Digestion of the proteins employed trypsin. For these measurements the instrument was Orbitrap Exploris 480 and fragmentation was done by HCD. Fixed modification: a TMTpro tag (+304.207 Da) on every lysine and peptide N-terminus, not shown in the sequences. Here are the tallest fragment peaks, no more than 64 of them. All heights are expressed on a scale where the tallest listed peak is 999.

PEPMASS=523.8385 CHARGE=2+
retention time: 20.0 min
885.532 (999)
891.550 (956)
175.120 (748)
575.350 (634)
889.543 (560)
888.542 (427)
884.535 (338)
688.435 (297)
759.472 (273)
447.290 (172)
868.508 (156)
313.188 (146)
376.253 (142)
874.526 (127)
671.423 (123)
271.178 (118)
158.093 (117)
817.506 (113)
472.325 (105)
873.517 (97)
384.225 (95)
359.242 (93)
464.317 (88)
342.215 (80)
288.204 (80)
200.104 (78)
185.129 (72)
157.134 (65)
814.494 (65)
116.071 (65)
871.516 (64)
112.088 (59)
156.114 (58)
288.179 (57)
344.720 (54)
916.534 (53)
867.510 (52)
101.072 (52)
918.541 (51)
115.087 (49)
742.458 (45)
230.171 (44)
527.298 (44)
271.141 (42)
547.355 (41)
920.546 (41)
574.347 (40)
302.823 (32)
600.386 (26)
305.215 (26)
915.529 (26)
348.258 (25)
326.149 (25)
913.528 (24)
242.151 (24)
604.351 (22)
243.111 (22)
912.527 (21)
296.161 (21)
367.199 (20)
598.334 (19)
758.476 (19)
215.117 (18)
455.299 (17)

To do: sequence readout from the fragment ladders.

With m/z 523.8385 and charge 2+, the precursor has a neutral mass of 1045.662 Da.

Reading from the C-terminal end, the y series starts at water plus a proton (19.018):
y1 175.120: +156.102 = R
y2 288.204: +113.084 = L/I
y3 359.242: +71.038 = A
y4 472.325: +113.083 = L/I
y5 600.386: +128.061 = Q
y6 671.423: +71.037 = A
Final y -> MH+: 375.25 = A with the terminal +304.21

b ions: N-terminus first, starting mass one proton (1.007):
b1 376.253: +375.246 = A with the terminal +304.21
b2 447.290: +71.037 = A
b3 575.350: +128.060 = Q
b4 688.435: +113.085 = L/I
b5 759.472: +71.037 = A
From the final b ion to the full peptide (MH+, water subtracted): 269.19 = a gap, perhaps L/I + R

With a calculated mass of 1045.657 Da, AAQLAIR is the matched peptide. The steps do not tell L from I, so the letters chosen there are not shown by the ladders.

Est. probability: 99%
Interpreted peaks:
* 101.072 = imm Q
* 112.088 = imm R-NH3
* 158.093 = y1-NH3
* 175.120 = y1
* 271.178 = y2-NH3
* 288.204 = y2
* 305.215 = tag ion
* 313.188 = internal-AQL
* 342.215 = y3-NH3
* 348.258 = a1
* 359.242 = y3
* 376.253 = b1
* 384.225 = internal-AQLA
* 447.290 = b2
* 455.299 = y4-NH3
* 472.325 = y4
* 547.355 = a3
* 575.350 = b3
* 600.386 = y5
* 671.423 = y6
* 688.435 = b4
* 759.472 = b5